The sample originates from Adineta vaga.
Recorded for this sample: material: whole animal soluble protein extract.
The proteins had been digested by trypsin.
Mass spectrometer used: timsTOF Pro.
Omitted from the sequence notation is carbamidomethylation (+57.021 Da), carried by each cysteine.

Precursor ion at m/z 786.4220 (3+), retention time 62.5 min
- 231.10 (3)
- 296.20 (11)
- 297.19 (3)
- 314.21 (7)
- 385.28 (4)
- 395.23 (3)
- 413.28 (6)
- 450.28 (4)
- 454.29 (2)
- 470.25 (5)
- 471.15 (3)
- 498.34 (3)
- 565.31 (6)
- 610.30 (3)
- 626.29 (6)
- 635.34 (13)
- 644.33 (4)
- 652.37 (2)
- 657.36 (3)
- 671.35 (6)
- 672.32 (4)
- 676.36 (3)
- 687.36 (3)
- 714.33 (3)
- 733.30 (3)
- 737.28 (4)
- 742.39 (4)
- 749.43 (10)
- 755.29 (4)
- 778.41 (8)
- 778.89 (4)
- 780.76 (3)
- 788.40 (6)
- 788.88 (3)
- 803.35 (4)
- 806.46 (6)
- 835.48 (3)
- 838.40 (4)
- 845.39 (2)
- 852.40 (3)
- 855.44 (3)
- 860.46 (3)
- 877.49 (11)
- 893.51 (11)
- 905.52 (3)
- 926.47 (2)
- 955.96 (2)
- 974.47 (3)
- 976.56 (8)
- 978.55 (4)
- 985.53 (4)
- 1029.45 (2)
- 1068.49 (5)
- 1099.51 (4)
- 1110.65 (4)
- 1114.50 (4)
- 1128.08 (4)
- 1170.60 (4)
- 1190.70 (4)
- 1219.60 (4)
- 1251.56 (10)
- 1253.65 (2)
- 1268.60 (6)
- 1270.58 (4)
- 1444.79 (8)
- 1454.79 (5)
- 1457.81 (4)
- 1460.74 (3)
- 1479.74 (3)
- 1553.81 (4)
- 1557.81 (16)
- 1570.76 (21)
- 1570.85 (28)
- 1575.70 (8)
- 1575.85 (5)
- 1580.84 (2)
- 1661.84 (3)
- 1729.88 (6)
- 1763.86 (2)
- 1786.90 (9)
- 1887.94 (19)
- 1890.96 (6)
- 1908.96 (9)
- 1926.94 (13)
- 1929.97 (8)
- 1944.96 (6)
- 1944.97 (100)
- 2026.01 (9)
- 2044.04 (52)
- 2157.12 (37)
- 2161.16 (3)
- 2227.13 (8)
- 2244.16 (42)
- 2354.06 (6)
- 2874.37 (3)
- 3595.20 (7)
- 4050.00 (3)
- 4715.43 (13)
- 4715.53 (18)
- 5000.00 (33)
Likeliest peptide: ISLVGTGCNHQTLVQLADKFR
Confidence in the match: very strong, 99%
Mods: only the fixed ones; Error: +5.1 ppm; Precursor neutral mass: 2356.244 Da; Order not shown by the fragments: N9-Q11, L16-A17, K19-R21
Ions assigned: b3-18 = 296.20 | b3 = 314.21 | a4 = 385.28 | b4 = 413.28 | y3 = 450.28 | y4 = 565.31 | b12-17^2 = 626.29 | y6 = 749.43 | b8 = 788.40 | y7-17 = 860.46 | y7 = 877.49 | y8 = 976.56 | y10 = 1190.70 | b12-17 = 1251.56 | b12 = 1268.60 | y14 = 1729.88 | y15 = 1786.90 | y16 = 1887.94 | b18-17 = 1890.96 | y17-18 = 1926.94 | y17 = 1944.97 | y18-18 = 2026.01 | y18 = 2044.04 | y19 = 2157.12 | y20-17 = 2227.13 | y20 = 2244.16